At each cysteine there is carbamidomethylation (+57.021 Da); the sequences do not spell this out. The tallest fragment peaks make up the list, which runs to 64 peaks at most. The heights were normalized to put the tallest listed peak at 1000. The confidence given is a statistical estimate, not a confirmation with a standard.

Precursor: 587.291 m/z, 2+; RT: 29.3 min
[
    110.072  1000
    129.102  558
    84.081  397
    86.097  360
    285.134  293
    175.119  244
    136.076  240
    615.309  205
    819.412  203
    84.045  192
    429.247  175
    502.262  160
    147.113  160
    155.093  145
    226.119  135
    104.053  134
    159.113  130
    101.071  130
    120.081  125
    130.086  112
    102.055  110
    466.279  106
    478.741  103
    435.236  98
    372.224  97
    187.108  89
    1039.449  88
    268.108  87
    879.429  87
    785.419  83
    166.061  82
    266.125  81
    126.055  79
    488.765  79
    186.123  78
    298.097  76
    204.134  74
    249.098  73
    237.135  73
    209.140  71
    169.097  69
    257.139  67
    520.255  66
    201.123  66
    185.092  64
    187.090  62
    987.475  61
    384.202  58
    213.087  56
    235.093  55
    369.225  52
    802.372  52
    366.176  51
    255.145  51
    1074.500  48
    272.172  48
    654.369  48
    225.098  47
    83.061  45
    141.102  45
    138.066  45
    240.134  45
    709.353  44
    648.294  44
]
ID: VSSDGLGEGPAGK [99%]
Modifications: none | Molecular formula: C48H80N14O20 | Calculated monoisotopic mass: 1172.5673 Da | Cleavages seen: 8 of 12 | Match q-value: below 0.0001 | Order taken from the database: S3-D4, G5-L6, G7-E8, P10-A11
Fragment assignments:
129.102	y1-H2O
84.081	immonium K-NH3
86.097	immonium L/I
615.309	y7
84.045	immonium E-H2O
429.247	y5
147.113	y1
226.119	int GPA
159.113	a2
130.086	y1-NH3
102.055	immonium E
372.224	y4
187.108	b2
785.419	y9
186.123	y2-H2O
204.134	y2
169.097	b2-H2O
987.475	y11
384.202	y9-H2O++
1074.500	y12

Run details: The sample was sourced from Ovis aries. Experimental condition: strain: hair sheep. The digestion used trypsin. Acquisition instrument: Q Exactive Plus.